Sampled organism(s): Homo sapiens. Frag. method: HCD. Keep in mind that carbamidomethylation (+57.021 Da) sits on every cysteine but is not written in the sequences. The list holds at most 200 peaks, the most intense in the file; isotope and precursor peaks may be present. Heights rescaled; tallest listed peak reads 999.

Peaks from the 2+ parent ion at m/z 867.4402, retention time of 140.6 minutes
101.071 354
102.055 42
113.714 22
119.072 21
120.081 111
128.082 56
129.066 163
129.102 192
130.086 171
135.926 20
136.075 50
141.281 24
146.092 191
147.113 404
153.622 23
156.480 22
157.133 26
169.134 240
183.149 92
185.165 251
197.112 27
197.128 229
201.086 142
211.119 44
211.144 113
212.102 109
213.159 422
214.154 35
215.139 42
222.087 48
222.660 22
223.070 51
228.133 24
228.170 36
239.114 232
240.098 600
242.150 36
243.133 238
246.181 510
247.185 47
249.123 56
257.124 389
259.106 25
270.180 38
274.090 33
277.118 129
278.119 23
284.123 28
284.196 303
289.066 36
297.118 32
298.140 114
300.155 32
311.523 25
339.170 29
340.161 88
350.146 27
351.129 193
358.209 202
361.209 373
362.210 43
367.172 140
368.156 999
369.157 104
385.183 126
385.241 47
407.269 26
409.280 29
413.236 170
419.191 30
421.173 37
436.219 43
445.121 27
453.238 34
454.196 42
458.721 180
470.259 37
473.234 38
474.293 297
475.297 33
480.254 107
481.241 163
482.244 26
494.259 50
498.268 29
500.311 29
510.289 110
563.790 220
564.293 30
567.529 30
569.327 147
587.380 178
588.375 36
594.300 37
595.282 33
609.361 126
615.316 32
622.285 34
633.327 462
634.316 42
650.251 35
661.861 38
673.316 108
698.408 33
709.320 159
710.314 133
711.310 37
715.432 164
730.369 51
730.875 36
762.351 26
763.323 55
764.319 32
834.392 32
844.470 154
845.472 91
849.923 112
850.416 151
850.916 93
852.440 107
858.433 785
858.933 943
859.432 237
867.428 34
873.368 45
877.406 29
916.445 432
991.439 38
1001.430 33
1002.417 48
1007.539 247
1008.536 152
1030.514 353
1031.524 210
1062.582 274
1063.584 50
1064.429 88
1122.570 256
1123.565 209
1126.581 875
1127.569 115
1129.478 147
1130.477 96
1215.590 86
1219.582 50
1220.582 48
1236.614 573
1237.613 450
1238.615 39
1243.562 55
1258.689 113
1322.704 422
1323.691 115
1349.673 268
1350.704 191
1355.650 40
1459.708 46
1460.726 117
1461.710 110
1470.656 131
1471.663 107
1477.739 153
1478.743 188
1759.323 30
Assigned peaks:
b3-NH3 368.156
precursor-NH3(2+) 858.933
precursor-H2O(2+) 858.433
b2-NH3 240.098
y10 1236.614
y2 246.181
y10+i 1237.613
y1 147.113
b2 257.124
y3 361.209
a1 101.071
y4 474.293
y11 1349.673
y9 1122.570
y8 1007.539
precursor-NH3(2+)+i 859.432
b2-H2O 239.114
y9+i 1123.565
y1-H2O 129.102
y12+i 1478.743
y5 587.380
y1-NH3 130.086
y6 715.432
b4-NH3 481.241
b6-H2O 709.320
y7 844.470
y12 1477.739
y8+i 1008.536
b9-H2O 1129.478
b3-H2O 367.172
b6-NH3 710.314
b3 385.183
y12-NH3 1460.726
b4-H2O 480.254
b3-NH3+i 369.157
b9-H2O+i 1130.477
y7+i 845.472
b10-NH3 1243.562
y12-H2O(2+) 730.369
y10-NH3 1219.582
Imm-Y 136.075
b8-NH3 1002.417
y10-NH3+i 1220.582
y2+i 247.185
b7-NH3 873.368
y3+i 362.210
Imm-E 102.055
b11-H2O 1355.650
y10+2i 1238.615
internal QLLD 470.259
internal YEQ 421.173
b5-H2O 594.300
y2-H2O 228.170
internal QL 242.150
y12-H2O(2+)+i 730.875
internal QL-CO 214.154
y4+i 475.297
y6-NH3 698.408
b5-NH3 595.282
b8-H2O 1001.430
b4 498.268
b4-NH3+i 482.244
internal LN 228.133
Putative peptide: QQQLNDYEQLLDVK
Reliability: very high, 99%
Mass error: +1.5 ppm | Bond coverage: 12 of 13 | Source protein: Lamin-B1 (LMNB1, P20700) | Protein positions: 354-367 | Species: Homo sapiens | Order taken from the database: none